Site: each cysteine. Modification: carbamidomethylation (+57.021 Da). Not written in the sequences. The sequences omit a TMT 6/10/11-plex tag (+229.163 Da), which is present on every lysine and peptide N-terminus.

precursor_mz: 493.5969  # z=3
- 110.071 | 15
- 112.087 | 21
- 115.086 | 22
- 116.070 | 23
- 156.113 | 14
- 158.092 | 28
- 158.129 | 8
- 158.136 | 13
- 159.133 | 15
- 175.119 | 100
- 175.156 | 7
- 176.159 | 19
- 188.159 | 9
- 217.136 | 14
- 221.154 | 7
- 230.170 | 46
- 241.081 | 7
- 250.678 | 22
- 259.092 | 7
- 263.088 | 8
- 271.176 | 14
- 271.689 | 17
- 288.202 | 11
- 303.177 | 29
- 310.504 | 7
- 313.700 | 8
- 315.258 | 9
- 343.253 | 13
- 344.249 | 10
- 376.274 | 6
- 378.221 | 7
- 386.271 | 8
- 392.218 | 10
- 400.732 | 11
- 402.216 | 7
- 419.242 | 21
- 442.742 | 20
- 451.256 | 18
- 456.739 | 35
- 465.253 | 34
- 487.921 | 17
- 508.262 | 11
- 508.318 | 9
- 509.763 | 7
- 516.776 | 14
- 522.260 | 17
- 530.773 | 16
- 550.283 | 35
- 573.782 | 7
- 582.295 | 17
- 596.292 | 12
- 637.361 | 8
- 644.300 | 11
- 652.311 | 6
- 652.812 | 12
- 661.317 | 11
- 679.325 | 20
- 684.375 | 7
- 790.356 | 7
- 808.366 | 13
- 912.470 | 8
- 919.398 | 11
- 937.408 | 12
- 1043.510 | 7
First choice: RREEEMMIR (99%)
Molecular formula: C57[13C]4H108N19[15N]O18S2
Backbone bonds with an ion: 8 of 8
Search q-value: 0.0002
Source protein: Splicing factor, proline- and glutamine-rich (SFPQ, P23246)
Order not shown by the fragments: none
Peak labels: 112.087 = imm. R-NH3 | 158.092 = y1-NH3 | 175.119 = y1 | 230.170 = cleaved tag | 241.081 = internal-EE-H2O | 259.092 = internal-EE | 263.088 = internal-MM | 271.176 = y2-NH3 | 271.689 = b2(2+) | 288.202 = y2 | 386.271 = b1 | 392.218 = b4-NH3(2+) | 400.732 = b4(2+) | 402.216 = y3-NH3 | 419.242 = y3 | 456.739 = b5-NH3(2+) | 465.253 = b5(2+) | 487.921 = prec-NH3(3+) | 522.260 = b6-NH3(2+) | 530.773 = b6(2+) | 550.283 = y4 | 596.292 = b7(2+) | 661.317 = y5-H2O | 679.325 = y5 | 790.356 = y6-H2O | 808.366 = y6 | 912.470 = b5-NH3 | 919.398 = y7-H2O | 937.408 = y7 | 1043.510 = b6-NH3

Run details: Derived from Homo sapiens. The sample: strain: KKU-100; material: biliary tract cancer cells; extract: whole proteome. For digestion, trypsin was used. Spectrometer: Q Exactive.